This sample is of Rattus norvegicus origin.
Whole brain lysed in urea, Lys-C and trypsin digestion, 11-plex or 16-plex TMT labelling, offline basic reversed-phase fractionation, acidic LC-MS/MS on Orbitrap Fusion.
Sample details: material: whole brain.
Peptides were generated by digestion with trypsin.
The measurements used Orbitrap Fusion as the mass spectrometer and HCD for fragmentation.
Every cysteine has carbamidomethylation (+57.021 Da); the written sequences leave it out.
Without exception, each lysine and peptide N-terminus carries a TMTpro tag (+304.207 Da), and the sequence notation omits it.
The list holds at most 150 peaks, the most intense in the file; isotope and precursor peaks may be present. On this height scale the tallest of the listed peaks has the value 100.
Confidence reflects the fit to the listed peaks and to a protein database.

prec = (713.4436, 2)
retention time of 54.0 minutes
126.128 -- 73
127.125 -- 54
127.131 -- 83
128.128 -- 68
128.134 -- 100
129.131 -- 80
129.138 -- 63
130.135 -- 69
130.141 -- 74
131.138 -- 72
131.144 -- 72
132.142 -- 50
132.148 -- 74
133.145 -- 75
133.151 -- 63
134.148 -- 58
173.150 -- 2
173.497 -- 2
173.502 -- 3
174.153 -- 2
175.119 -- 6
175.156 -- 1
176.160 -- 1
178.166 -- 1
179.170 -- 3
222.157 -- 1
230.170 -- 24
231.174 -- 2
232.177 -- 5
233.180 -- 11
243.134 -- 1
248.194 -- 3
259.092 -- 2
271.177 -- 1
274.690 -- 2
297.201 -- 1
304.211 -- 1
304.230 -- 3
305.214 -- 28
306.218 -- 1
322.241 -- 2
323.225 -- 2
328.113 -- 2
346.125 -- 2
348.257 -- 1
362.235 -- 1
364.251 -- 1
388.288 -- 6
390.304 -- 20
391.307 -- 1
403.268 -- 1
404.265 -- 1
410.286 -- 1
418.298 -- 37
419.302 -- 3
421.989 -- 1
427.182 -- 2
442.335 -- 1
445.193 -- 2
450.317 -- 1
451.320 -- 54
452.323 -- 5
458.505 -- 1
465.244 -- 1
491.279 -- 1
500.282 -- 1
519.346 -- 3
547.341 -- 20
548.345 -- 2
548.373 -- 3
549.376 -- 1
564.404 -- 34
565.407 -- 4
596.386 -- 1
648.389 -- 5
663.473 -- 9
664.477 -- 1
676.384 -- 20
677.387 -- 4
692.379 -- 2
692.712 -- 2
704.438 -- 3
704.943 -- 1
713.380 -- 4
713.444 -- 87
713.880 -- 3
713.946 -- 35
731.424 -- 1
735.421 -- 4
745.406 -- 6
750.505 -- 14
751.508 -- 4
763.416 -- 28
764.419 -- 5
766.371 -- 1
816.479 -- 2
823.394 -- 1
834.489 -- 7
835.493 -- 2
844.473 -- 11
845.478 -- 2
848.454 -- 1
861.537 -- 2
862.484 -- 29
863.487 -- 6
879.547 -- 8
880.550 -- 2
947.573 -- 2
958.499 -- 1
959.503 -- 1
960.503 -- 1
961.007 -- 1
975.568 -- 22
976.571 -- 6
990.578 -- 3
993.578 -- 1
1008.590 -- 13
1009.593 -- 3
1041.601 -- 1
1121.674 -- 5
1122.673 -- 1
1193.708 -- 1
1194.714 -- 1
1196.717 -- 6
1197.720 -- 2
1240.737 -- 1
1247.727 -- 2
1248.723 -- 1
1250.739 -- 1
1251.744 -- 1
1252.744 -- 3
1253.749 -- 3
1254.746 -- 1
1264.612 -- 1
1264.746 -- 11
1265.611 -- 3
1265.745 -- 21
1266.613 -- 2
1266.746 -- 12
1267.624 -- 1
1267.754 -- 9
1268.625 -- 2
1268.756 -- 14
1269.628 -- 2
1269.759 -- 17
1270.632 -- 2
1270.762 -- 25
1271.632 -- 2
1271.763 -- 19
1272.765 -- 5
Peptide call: IEESVIK, probability 0.99
Mods: only the fixed ones
Formula: C52[13C]14H114N10[15N]4O19
Calculated monoisotopic mass: 1424.8736 Da
Precursor error: -0.7 ppm
Matched intensity: 84%
Observed mass: 1424.873 Da
Peaks accounted for:
  126.128 tag reporter
  127.125 tag reporter
  127.131 tag reporter
  128.128 tag reporter
  128.134 tag reporter
  129.131 tag reporter
  129.138 tag reporter
  130.135 tag reporter
  130.141 tag reporter
  131.138 tag reporter
  131.144 tag reporter
  132.142 tag reporter
  132.148 tag reporter
  133.145 tag reporter
  133.151 tag reporter
  134.148 tag reporter
  259.092 EE internal
  305.214 whole tag
  306.218 whole tag iso1
  328.113 EES-H2O internal
  346.125 EES internal
  390.304 a1
  391.307 a1 iso1
  418.298 b1
  419.302 b1 iso1
  445.193 EESV internal
  451.320 y1
  452.323 y1 iso1
  519.346 a2
  547.341 b2
  548.345 b2 iso1
  564.404 y2
  565.407 y2 iso1
  648.389 a3
  663.473 y3
  664.477 y3 iso1
  676.384 b3
  677.387 b3 iso1
  704.438 p-H2O^2+
  704.943 p-H2O^2+ iso1
  713.444 p^2+
  713.946 p^2+ iso1
  735.421 a4
  745.406 b4-H2O
  750.505 y4
  751.508 y4 iso1
  763.416 b4
  764.419 b4 iso1
  834.489 a5
  835.493 a5 iso1
  844.473 b5-H2O
  845.478 b5-H2O iso1
  861.537 y5-H2O
  862.484 b5
  863.487 b5 iso1
  879.547 y5
  880.550 y5 iso1
  947.573 a6
  975.568 b6
  976.571 b6 iso1
  990.578 y6-H2O
  1008.590 y6
  1009.593 y6 iso1